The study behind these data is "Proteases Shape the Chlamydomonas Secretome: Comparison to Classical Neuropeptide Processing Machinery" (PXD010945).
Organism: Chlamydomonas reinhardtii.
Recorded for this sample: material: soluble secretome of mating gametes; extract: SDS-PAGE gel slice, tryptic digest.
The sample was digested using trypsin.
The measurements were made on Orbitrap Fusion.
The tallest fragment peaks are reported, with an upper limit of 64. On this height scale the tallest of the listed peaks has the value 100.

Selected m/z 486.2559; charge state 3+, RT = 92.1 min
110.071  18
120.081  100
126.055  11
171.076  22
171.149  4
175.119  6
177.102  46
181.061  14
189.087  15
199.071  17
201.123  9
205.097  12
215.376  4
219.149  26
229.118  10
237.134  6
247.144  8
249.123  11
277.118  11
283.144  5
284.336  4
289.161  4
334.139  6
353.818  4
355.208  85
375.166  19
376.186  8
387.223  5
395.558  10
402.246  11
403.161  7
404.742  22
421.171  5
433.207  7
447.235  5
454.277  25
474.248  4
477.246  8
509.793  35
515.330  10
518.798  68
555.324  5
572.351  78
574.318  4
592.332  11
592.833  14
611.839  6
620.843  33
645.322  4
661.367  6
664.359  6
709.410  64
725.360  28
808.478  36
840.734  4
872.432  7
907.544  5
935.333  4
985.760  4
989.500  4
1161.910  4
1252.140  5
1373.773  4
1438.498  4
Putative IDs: {"ESGFEVVHGLLNR": "firm"}
PTMs: none
Bond coverage: 12 of 12
Protein's organism: Chlamydomonas reinhardtii
Neutral mass: 1455.746 Da
Order not fixed by the main ion series: none
Fragment ions: {"110.071": "immonium H", "120.081": "immonium F", "175.119": "y(1)", "177.102": "int GF-CO", "189.087": "a(2)", "199.071": "b(2)-H2O", "201.123": "int EV-CO", "205.097": "int GF", "229.118": "int EV", "237.134": "int VH", "249.123": "int FE-CO", "277.118": "int FE", "289.161": "y(2)", "334.139": "int GFE", "355.208": "y(6)++", "376.186": "int FEV", "402.246": "y(3)", "403.161": "b(4)-H2O", "404.742": "y(7)++", "421.171": "b(4)", "433.207": "int GFEV", "454.277": "y(8)++", "509.793": "y(9)-H2O++", "515.330": "y(4)", "518.798": "y(9)++", "555.324": "y(5)-NH3", "572.351": "y(5)", "592.332": "y(10)++", "592.833": "y(10)++ iso1", "611.839": "y(11)-H2O++", "620.843": "y(11)++", "664.359": "y(12)++", "709.410": "y(6)", "808.478": "y(7)", "907.544": "y(8)"}